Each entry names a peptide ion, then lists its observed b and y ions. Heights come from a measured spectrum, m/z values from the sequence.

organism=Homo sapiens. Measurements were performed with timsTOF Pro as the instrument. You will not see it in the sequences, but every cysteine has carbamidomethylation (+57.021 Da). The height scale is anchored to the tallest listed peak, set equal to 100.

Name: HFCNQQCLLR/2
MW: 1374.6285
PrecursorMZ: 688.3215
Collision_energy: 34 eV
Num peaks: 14
285.135 47 b2
288.203 46 y2
401.287 30 y3
445.165 34 b3
559.208 6 b4
561.318 6 y4
687.267 29 b5
689.376 16 y5
817.435 64 y6
931.478 56 y7
1088.440 7 b8
1091.508 100 y8
1201.524 35 b9
1238.577 37 y9

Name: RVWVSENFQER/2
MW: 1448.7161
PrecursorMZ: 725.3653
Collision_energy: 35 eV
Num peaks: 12
541.325 100 b4
579.289 82 y4
628.357 58 b5
693.331 12 y5
757.399 47 b6
871.442 16 b7
909.406 51 y7
1008.474 46 y8
1018.510 12 b8
1146.569 50 b9
1194.554 46 y9
1275.612 63 b10

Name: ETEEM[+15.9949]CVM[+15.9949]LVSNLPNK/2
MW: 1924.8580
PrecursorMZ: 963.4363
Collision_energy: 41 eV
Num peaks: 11
358.208 40 y3
471.293 85 y4
585.336 49 y5
636.218 81 b5
672.367 100 y6
771.436 65 y7
796.249 76 b6
1031.555 66 y9
1155.437 16 b9
1254.505 15 b10
1568.664 53 b13

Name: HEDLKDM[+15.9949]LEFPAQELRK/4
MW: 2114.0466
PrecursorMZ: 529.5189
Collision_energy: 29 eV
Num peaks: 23
267.109 48 b2
382.136 18 b3
416.298 44 y3
421.248 28 y7^2
443.192 34 b7^2
494.782 30 y8^2
495.220 62 b4
499.734 34 b8^2
545.341 90 y4
564.255 100 b9^2
623.315 24 b5
637.790 55 b10^2
673.399 38 y5
689.363 51 y11^2
738.342 16 b6
744.436 46 y6
841.489 31 y7
850.385 7 b14^2
885.377 14 b7
988.557 31 y8
1117.600 25 y9
1127.504 12 b9
1274.572 15 b10

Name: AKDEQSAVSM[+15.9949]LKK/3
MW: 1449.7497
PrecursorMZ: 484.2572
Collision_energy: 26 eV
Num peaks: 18
200.139 100 b2
275.208 31 y2
315.166 25 b3
365.672 67 b7^2
388.292 40 y3
440.252 87 y8^2
532.240 22 b10^2
535.327 32 y4
572.267 76 b5
622.359 23 y5
626.316 82 y11^2
659.299 31 b6
721.428 65 y6
730.337 48 b7
792.465 43 y7
829.405 10 b8
879.497 20 y8
1007.555 10 y9

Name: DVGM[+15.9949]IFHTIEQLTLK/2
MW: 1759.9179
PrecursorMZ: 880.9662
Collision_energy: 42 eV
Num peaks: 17
260.197 51 y2
272.124 55 b3
361.245 43 y3
419.159 68 b4
474.329 99 y4
532.244 59 b5
602.387 52 y5
679.312 29 b6
731.430 61 y6
816.371 23 b7
844.514 48 y7
917.419 22 b8
945.562 23 y8
1030.503 12 b9
1082.620 100 y9
1159.545 11 b10
1229.689 12 y10

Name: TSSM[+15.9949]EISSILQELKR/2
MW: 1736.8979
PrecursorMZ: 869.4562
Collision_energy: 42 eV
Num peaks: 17
303.214 87 y2
416.298 63 y3
423.154 99 b4
545.341 13 y4
552.197 82 b5
665.281 80 b6
673.399 66 y5
752.313 72 b7
786.483 59 y6
839.345 39 b8
899.567 39 y7
952.429 28 b9
986.599 32 y8
1065.513 32 b10
1073.631 100 y9
1186.715 35 y10
1315.758 16 y11

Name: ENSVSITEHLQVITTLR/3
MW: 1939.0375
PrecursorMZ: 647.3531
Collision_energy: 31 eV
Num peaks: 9
490.298 82 y4
540.830 68 y9^2
603.382 62 y5
712.417 100 y12^2
731.357 71 b7
755.933 68 y13^2
805.467 78 y14^2
848.983 66 y15^2
860.400 17 b8